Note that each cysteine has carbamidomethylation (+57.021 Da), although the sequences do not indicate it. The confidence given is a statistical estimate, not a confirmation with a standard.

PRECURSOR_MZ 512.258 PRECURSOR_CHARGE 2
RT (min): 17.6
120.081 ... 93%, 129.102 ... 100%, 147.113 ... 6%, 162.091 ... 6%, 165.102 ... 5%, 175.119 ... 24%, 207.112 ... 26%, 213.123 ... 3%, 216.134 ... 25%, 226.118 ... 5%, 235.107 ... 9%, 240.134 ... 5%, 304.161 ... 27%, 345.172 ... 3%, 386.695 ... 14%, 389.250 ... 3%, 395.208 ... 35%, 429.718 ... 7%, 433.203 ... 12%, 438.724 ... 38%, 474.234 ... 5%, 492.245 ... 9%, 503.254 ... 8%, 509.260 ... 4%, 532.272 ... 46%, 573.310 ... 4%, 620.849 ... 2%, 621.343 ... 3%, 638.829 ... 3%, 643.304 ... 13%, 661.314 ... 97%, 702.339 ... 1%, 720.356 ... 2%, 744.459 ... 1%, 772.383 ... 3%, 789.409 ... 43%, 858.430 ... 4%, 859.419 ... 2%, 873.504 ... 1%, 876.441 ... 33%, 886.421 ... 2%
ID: FSKEVEER
Probability: 0.99
Other contenders: none found
Mods: none | Formula: C44H70N12O16 | Calculated mass: 1022.5033 Da | Share of listed intensity explained: 78% | Cleavages seen: 7 of 7 | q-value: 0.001 | From protein: Eukaryotic translation initiation factor 4 gamma 1 (EIF4G1, Q04637) | Protein positions: 1186-1193 | Specificity: one end was not made by the enzyme | Residues whose order the peaks leave open: none
Fragment annotation: imm. F (120.081) | y1 (175.119) | a2 (207.112) | SK internal (216.134) | b2 (235.107) | y2 (304.161) | y6-NH3++ (386.695) | y6++ (395.208) | y7-H2O++ (429.718) | y3 (433.203) | y7++ (438.724) | b4-H2O (474.234) | b4 (492.245) | parent-H2O++ (503.254) | y4 (532.272) | y5-H2O (643.304) | y5 (661.314) | b6-H2O (702.339) | b6 (720.356) | y6-NH3 (772.383) | y6 (789.409) | y7-H2O (858.430) | y7-NH3 (859.419) | y7 (876.441)

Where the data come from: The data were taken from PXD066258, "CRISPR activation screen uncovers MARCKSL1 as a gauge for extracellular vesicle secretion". The material is from Homo sapiens. Proteolytic enzyme: trypsin. Fragmented using HCD.